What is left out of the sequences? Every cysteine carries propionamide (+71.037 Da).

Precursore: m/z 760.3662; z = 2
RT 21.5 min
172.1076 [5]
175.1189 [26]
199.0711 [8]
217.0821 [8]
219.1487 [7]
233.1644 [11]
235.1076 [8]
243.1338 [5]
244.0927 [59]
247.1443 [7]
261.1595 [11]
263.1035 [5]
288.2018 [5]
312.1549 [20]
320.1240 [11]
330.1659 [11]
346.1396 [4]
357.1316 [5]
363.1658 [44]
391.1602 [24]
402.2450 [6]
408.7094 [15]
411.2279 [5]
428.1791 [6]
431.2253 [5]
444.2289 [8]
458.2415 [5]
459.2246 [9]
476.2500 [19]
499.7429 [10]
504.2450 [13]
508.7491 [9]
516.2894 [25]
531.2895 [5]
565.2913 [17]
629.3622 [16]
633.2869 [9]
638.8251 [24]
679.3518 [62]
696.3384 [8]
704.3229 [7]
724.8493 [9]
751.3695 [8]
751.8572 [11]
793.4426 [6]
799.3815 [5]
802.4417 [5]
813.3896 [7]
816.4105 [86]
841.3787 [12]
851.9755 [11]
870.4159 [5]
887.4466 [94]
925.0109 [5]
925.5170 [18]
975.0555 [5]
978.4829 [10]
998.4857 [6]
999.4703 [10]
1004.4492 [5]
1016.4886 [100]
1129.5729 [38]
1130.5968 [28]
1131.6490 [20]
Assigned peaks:
* 175.1189 = y1 +R
* 288.2018 = y2 +L
* 402.2450 = y3 +N
* 516.2894 = y4 +N
* 679.3518 = y5 +Y
* 816.4105 = y6 +H
* 408.7094 = y6++
* 887.4466 = y7 +A
* 444.2289 = y7++
* 1016.4886 = y8 +E
* 508.7491 = y8++
* 1129.5729 = y9 +L
* 565.2913 = y9++
* 638.8251 = y10++ +F
* 696.3384 = y11++ +D
* 724.8493 = y12++ +G
* 244.0927 = b3 +AGD
* 391.1602 = b4 +F
* 504.2450 = b5 +L
* 633.2869 = b6 +E
* 704.3229 = b7 +A
* 841.3787 = b8 +H
* 1004.4492 = b9 +Y
* 799.3815 = y6-NH3
* 870.4159 = y7-NH3
* 998.4857 = y8-H2O
* 999.4703 = y8-NH3
* 499.7429 = y8-H2O++
* 363.1658 = a4
* 476.2500 = a5
* 813.3896 = a8
* 751.3695 = prec-H2O++
* 751.8572 = prec-NH3++
* 233.1644 = int(FL-CO)
* 235.1076 = int(DF-CO)
* 243.1338 = int(LE)
* 261.1595 = int(FL)
* 263.1035 = int(DF)
* 320.1240 = int(GDF)
Top hit: AGDFLEAHYNNLR - 0.99
PTMs: none
Elemental formula: C67H98N20O21
Precursor error: -2.4 ppm
Matched intensity: 78%
Backbone bonds with an ion: 12 of 12
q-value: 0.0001
Measured neutral mass: 1518.718 Da
Order not fixed by the main ion series: none

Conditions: Enzyme: trypsin. Fragment spectra were generated by HCD and measured on Orbitrap Exploris 240.